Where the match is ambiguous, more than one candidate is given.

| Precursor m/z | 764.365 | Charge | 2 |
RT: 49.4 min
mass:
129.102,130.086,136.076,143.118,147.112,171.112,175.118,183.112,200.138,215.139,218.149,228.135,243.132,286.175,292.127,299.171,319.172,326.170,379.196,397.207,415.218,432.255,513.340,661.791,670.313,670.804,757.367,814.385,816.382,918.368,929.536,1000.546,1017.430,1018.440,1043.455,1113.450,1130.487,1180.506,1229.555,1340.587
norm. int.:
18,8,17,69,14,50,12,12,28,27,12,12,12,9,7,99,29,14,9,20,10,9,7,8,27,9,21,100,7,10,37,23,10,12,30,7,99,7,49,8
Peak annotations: 175.118 [y(1) +R], 319.172 [y(3) +GS], 432.255 [y(4) +L], 757.367 [y(6) +PC[Nethylmaleimide]], 814.385 [y(7) +G], 1043.455 [y(9) +ND], 1130.487 [y(10) +S], 1229.555 [y(11) +V], 171.112 [b(2) +GI], 299.171 [b(3) +Q], 1113.450 [y(10)-NH3], 1340.587 [y(12)-NH3], 143.118 [a(2)], 200.138 [int. QV-CO], 228.135 [int. QV]
Ranking:
1) GIQVSNDGPC[Nethylmaleimide]LGSR	0.99
PTMs: N-ethylmaleimide on C10; Elemental formula: C62H102N20O23S; Monoisotopic mass: 1526.7147 Da; Explained intensity: 64%; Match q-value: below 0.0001; Protein: Long-chain-fatty-acid--CoA ligase 1 (Acsl1, P18163); Protein's organism: Rattus norvegicus; Measured neutral mass: 1526.715 Da

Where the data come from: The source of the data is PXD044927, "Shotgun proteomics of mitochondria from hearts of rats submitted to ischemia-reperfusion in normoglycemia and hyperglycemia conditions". The sample comes from Rattus norvegicus. The sample: material: cardiac mitochondria; treatment: ex vivo ischemia-reperfusion; medium: hyperglycemic Krebs-Henseleit buffer. Protease used: trypsin. The data come from Q Exactive HF.